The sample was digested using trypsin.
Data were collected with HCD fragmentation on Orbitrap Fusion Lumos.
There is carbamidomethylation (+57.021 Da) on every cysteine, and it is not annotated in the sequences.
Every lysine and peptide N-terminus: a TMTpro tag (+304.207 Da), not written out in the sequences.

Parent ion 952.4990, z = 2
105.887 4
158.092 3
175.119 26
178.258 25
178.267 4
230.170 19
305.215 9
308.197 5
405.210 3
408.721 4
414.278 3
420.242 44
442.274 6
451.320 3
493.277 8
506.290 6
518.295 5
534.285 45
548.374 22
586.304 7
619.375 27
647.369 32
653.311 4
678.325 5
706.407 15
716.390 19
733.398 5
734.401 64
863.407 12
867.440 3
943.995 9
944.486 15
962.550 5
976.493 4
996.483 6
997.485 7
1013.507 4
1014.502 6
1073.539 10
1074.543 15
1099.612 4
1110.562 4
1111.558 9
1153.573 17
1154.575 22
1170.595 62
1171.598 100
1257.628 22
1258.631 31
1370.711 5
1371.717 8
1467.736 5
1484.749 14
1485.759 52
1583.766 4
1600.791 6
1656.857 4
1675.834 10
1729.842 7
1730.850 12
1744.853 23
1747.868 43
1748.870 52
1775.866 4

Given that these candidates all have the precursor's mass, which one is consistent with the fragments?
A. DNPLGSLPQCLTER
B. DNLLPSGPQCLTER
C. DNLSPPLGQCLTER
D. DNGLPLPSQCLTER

Choice C, DNLSPPLGQCLTER. Matched b and y ions: 9 for A, 11 for B, 15 for C and 9 for D.

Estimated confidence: 0.99
Assigned peaks:
b(4) 734.401
y(10) 1170.595
b(2) 534.285
b(1) 420.242
b(3) 647.369
y(11) 13C 1258.631
a(3) 619.375
y(1) 175.119
y(10)-NH3 13C 1154.575
y(11) 1257.628
b(4)-H2O 716.390
y(10)-NH3 1153.573
a(4) 706.407
y(13) 1484.749
y(7) 863.407
y(9) 1073.539
whole tag 305.215
y(12) 13C 1371.717
int PPLGQ 493.277
a(2) 506.290
y(4) 518.295
y(12) 1370.711
y(5) 678.325
int PPL 308.197
y(13)-NH3 1467.736
y(8) 976.493
int PPLGQC 653.311
y(1)-NH3 158.092
y(3) 405.210